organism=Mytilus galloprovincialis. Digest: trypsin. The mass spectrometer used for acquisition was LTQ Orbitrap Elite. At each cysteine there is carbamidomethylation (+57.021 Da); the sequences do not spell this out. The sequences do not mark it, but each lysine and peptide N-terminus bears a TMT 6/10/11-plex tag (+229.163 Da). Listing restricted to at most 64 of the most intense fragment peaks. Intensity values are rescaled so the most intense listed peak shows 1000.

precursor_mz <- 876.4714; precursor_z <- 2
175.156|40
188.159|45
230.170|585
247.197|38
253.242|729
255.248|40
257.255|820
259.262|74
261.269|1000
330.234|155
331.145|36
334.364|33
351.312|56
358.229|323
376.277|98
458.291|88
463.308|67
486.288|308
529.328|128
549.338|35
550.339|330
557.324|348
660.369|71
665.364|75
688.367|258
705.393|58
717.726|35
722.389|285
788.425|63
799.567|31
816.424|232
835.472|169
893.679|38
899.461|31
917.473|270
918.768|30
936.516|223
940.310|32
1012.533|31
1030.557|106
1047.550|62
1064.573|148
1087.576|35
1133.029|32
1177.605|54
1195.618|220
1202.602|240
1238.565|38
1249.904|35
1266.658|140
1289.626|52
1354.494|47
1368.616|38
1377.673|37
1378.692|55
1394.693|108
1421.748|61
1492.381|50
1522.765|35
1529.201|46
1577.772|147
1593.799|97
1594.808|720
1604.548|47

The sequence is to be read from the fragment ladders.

Precursor m/z = 876.4714, charge = 2+, neutral mass = 1750.928 Da.

y series read C-terminus first; origin at water plus a proton (19.018):
y1 376.277: +357.259 = K(+229.16)
y2 463.308: +87.031 = S
y3 550.339: +87.031 = S
y4 665.364: +115.025 = D
y5 722.389: +57.025 = G
y6 835.472: +113.083 = L/I
y7 936.516: +101.044 = T
y8 1064.573: +128.057 = Q
y9 1195.618: +131.045 = M
y10 1266.658: +71.040 = A
Remaining mass between the last y ion and MH+: 485.28 = possibly Q + Q, after taking off the terminal +229.16

We read the b series from the N-terminus, starting from a proton (1.007):
b1 358.229: +357.222 = Q with the terminal +229.16
b2 486.288: +128.059 = Q
b3 557.324: +71.036 = A
b4 688.367: +131.043 = M
b5 816.424: +128.057 = Q
b6 917.473: +101.049 = T
b7 1030.557: +113.084 = L/I
b8 1087.576: +57.019 = G
b9 1202.602: +115.026 = D
b10 1289.626: +87.024 = S
Gap from the last b ion to MH+ - H2O: 444.30 = perhaps K(+229.16) + S (order unknown)

Result: QQAMQTLGDSSK, 1750.929 Da (calculated). Telling L from I takes more than these masses.

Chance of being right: 0.99
Fragment annotation:
230.17,whole tag
330.23,a1+
331.15,int. QAM
358.23,b1+
376.28,y1+
458.29,a2+
463.31,y2+
486.29,b2+
529.33,a3+
550.34,y3+
557.32,b3+
660.37,a4+
665.36,y4+
688.37,b4+
722.39,y5+
788.43,a5+
816.42,b5+
835.47,y6+
899.46,b6-H2O+
917.47,b6+
936.52,y7+
1030.56,b7+
1047.55,y8-NH3+
1064.57,y8+
1087.58,b8+
1177.61,y9-H2O+
1195.62,y9+
1202.60,b9+
1266.66,y10+
1289.63,b10+